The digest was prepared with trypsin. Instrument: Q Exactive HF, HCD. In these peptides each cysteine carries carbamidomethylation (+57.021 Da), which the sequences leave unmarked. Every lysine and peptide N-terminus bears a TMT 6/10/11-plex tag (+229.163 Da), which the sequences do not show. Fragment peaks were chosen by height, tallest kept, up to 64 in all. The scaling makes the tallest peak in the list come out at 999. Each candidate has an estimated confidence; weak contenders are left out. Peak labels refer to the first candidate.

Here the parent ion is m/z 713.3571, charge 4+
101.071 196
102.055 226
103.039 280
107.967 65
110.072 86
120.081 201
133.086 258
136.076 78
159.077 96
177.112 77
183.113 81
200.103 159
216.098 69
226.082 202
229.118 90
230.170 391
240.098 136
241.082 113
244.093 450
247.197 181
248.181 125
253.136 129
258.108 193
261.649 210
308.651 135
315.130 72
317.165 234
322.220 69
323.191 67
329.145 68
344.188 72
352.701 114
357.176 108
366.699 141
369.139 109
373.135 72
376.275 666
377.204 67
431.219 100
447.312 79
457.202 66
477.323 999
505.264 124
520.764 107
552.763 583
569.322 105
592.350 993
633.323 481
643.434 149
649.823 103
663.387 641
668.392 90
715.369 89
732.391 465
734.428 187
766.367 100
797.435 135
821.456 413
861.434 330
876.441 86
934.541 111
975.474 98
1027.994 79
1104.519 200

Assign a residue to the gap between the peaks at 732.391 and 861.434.
The separation is 129.043, consistent with glutamate (E) at residue mass 129.043.

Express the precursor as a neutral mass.
2849.399 Da; that is (m/z − 1.00728) times 4.

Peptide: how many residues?
Length: 21 residues.

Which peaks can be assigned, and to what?
101.071: immonium Q, 102.055: immonium E, 159.077: int SA, 200.103: int QA, 216.098: int EN-28, 226.082: int EN-18, 229.118: int VE, 230.170: tag ion, 240.098: int QE-18, 244.093: int EN, 258.108: int QE, 315.130: int DQA, 323.191: y_4-18^2+, 329.145: int AQE, 357.176: int QVE, 373.135: int ENE, 376.275: y_1, 377.204: b_1, 457.202: int QAQE, 477.323: y_2, 505.264: b_2, 569.322: b_3-64, 592.350: y_3, 633.323: b_3, 663.387: y_4, 668.392: b_4-64, 715.369: b_4-17, 732.391: b_4, 734.428: y_5, 797.435: b_5-64, 821.456: y_6, 861.434: b_5, 934.541: y_7, 975.474: b_6, 1104.519: b_7

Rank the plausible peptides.
M(+15.99)QQVENELDQAQEQLSAAN(+0.98)TK (prob. 0.99)

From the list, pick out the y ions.
y1, y2, y3, y4, y5, y6 and y7.

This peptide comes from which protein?
Tropomyosin (A4URH3), residues 50 to 70.